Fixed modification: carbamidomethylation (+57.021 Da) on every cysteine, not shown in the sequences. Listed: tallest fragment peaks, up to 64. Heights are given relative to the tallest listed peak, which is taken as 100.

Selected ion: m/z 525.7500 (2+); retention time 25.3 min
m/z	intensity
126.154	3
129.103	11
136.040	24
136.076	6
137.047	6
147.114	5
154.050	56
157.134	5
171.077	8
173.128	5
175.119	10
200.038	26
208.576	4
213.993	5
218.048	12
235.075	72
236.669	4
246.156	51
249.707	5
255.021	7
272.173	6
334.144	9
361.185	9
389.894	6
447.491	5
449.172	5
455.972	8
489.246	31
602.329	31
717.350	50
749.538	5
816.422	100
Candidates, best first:
1. SM(ox)VDLQDAR - 99%
Molecular formula: C41H71N13O17S
Precursor error: +4.1 ppm
Matched intensity: 64%
Cleavages seen: 7 of 8
Protein match: Disabled homolog 2-interacting protein (DAB2IP, Q5VWQ8)
Protein's organism: Homo sapiens
Neutral mass: 1049.485 Da
Residues whose order the peaks leave open: S1-M2
Matched peaks:
b2-CH4SO: 171.08
y1: 175.12
b2: 235.08
y2: 246.16
b3: 334.14
y3: 361.19
b4: 449.17
y4: 489.25
y5: 602.33
y6: 717.35
y7: 816.42

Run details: The sample was sourced from Homo sapiens. Fragmentation was done with HCD.